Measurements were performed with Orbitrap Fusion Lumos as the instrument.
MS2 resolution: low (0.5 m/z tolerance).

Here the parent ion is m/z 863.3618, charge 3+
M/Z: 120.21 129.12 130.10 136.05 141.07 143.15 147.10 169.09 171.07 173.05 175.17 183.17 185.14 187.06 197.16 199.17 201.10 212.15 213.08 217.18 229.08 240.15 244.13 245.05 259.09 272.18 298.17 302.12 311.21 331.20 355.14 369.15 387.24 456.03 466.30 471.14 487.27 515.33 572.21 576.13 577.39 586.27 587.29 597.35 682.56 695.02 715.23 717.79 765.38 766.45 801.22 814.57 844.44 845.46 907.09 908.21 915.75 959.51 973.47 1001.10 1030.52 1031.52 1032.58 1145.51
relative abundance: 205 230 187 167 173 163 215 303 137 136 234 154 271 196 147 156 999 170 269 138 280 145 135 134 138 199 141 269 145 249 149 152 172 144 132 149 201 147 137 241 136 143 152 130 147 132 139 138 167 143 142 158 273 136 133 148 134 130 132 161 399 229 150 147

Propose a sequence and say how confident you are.
DLFNGLDS[+79.9663]EEENDGEEEVRPSK (99%)

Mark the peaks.
y1 147.10
y3 331.20
y4 487.27
y4 2+ 244.13
y5 586.27
y7 844.44
y8 973.47
y9 1030.52
y10 1145.51
y12 2+ 695.02
b2 229.08
y1-H2O 129.12
y18-H3PO4 2+ 1001.10
a2 201.10
Imm-F 120.21
y7 M+1 845.46
y9 M+1 1031.52

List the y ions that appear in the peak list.
y1, y3, y4, y5, y7, y8, y9, y10 and y12.

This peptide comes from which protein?
LysM and putative peptidoglycan-binding domain-containing protein 1 (Lysmd1, Q9D0E3), residues 92 to 113.

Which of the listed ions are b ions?
b2.